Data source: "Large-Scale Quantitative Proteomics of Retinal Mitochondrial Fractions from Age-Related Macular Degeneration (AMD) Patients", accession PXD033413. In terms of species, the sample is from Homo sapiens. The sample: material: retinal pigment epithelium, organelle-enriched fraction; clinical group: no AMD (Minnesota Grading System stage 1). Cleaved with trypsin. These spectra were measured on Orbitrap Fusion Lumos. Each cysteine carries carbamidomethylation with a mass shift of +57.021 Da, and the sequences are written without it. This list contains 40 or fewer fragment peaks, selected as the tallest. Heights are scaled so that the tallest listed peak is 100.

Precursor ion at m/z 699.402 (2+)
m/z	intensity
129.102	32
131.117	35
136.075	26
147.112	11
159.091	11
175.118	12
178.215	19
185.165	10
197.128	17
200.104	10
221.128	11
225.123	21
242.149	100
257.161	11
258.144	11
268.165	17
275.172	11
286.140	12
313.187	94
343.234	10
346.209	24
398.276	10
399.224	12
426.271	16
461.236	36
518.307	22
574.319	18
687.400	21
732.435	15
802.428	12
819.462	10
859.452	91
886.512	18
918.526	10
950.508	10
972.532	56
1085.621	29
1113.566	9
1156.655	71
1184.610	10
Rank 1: LQALLGDLLDAQK
Conf.: 0.99
Lower-ranked matches: none
PTMs: none
Chemical formula: C62H108N16O20
Monoisotopic mass: 1396.7926 Da
Cleavages seen: 11 of 12
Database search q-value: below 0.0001
Measured neutral mass: 1396.789 Da
Order not fixed by the main ion series: L1-Q2
Labelled peaks: 129.10 is y1-H2O | 147.11 is y1 | 200.10 is internal-QA | 225.12 is b2-NH3 | 242.15 is b2 | 257.16 is y2-H2O | 258.14 is y2-NH3 | 275.17 is y2 | 286.14 is internal-LGD | 313.19 is b3 | 346.21 is y3 | 398.28 is a4 | 399.22 is internal-LLGD | 426.27 is b4 | 461.24 is y4 | 574.32 is y5 | 687.40 is y6 | 802.43 is y7 | 859.45 is y8 | 972.53 is y9 | 1085.62 is y10 | 1156.66 is y11